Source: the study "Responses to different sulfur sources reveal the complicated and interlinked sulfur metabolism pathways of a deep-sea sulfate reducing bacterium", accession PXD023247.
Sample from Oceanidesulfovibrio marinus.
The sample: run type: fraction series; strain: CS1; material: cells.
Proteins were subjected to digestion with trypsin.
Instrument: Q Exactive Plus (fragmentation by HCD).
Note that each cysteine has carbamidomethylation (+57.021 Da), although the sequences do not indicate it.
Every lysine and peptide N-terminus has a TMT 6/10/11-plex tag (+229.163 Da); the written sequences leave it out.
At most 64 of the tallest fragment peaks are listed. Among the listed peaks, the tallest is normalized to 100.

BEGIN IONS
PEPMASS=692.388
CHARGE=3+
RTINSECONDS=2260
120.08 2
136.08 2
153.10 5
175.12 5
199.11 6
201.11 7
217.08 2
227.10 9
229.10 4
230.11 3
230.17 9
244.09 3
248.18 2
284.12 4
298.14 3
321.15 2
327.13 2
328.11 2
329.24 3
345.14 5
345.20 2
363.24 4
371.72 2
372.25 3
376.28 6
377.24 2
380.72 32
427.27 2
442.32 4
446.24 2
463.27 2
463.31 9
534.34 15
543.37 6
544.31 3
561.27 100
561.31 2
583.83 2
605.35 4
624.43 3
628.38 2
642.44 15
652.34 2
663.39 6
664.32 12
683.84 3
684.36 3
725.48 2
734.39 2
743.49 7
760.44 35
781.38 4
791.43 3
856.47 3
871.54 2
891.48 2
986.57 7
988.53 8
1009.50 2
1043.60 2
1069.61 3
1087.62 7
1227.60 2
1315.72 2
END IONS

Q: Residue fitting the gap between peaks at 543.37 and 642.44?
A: The difference is 99.07, which corresponds to valine (V), residue mass 99.07.

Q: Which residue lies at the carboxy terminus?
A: Lysine, written K.

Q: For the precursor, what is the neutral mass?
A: Multiplying (m/z − 1.00728) by 3 gives a neutral mass of 2074.142 Da.

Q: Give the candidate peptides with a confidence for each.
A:
#1 VITVTQDTPMPEASK [confident]

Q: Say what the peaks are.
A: 376.28 -> y1 | 463.31 -> y2 | 534.34 -> y3 | 663.39 -> y4 | 760.44 -> y5 | 380.72 -> y5(2+) | 891.48 -> y6 | 446.24 -> y6(2+) | 988.53 -> y7 | 329.24 -> b1 | 442.32 -> b2 | 543.37 -> b3 | 642.44 -> b4 | 743.49 -> b5 | 871.54 -> b6 | 986.57 -> b7 | 1087.62 -> b8 | 1315.72 -> b10 | 371.72 -> y5-H2O(2+) | 624.43 -> b4-H2O | 725.48 -> b5-H2O | 1069.61 -> b8-H2O | 199.11 -> TP internal | 201.11 -> PM-CO internal | 217.08 -> DT internal | 227.10 -> PE internal | 229.10 -> PM internal | 230.11 -> TQ internal | 244.09 -> QD internal | 298.14 -> PEA internal | 327.13 -> TQD-H2O internal | 345.14 -> TQD internal | 230.17 -> tag ion

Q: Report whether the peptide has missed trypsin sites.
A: None.

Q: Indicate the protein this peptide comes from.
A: CBS domain-containing protein (DQK91_10005, A0A6P1ZHV5), residues 11 to 25.

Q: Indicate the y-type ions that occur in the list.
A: y1, y2, y3, y4, y5, y6 and y7.

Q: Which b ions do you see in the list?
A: b1, b2, b3, b4, b5, b6, b7, b8 and b10.